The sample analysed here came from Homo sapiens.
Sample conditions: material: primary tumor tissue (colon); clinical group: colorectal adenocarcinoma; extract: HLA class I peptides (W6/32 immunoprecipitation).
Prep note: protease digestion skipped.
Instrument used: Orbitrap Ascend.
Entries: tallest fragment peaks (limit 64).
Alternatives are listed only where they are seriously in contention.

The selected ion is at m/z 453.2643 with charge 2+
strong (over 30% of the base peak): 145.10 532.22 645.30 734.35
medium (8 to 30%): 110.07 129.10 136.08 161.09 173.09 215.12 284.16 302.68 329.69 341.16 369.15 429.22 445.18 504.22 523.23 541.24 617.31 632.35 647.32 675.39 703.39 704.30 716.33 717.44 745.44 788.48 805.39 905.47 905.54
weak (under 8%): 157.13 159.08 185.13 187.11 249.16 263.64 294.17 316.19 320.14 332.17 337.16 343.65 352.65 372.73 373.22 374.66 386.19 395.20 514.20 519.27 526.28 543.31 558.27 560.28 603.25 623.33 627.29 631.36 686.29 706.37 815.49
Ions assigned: 110.07 (immonium H), 161.09 (y(2)), 320.14 (b(3)), 373.22 (b(7)²⁺), 519.27 (b(5)), 632.35 (b(6)), 717.44 (a(7)), 745.44 (b(7))
Leading candidate: (-17.03)-QAHKAILAA
Probability correct: 0.70
Close rivals: AAAAPHLLAA [0.20]
Observed mass: 904.514 Da
Another precursor seems to contribute: TASSGHYIA, charge 2, m/z 453.72; its peaks: 173.09 (b(2)), 541.24 (b(6)), 560.28 (y(5)), 647.32 (y(6)), 704.30 (b(7)), 734.35 (y(7)), 805.39 (y(8))